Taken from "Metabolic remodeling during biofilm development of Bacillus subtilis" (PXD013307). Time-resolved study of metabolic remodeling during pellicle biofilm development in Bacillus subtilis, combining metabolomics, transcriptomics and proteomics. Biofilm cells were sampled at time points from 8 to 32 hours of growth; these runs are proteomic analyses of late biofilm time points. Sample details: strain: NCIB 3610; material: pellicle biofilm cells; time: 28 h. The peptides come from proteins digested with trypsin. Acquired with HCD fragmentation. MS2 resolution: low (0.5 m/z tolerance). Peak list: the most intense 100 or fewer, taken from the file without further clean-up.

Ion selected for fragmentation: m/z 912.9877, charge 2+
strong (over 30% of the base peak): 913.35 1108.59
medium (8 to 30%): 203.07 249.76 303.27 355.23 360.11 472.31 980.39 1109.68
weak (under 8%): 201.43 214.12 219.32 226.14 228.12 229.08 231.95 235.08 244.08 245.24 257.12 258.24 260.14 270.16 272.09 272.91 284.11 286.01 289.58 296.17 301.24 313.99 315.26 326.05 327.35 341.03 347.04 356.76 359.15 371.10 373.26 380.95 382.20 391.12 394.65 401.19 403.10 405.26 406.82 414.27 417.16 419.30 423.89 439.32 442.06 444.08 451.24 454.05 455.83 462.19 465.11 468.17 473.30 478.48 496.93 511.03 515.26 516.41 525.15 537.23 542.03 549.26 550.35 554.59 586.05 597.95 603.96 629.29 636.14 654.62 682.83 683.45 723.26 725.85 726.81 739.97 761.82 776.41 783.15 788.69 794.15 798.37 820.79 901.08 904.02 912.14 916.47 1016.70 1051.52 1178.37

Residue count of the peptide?
Residue count: 17.

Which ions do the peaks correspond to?
303.27 -> y2 | 360.11 -> y3 | 636.14 -> y5 | 980.39 -> y8 | 1051.52 -> y9 | 1108.59 -> y10 | 203.07 -> b2 | 391.12 -> b4 | 472.31 -> b5-H2O | 462.19 -> a5 | 904.02 -> p-H2O++ | 1109.68 -> y10 isotope

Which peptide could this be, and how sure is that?
TTTSVNLGAC(+57.02)LAYIGKR
Conf.: very strong, 99%

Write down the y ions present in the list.
y2, y3, y5, y8, y9 and y10.

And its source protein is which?
Sporulation initiation inhibitor protein Soj (soj, P37522), residues 17 to 33.

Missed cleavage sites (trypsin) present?
Missed after K16; count 1.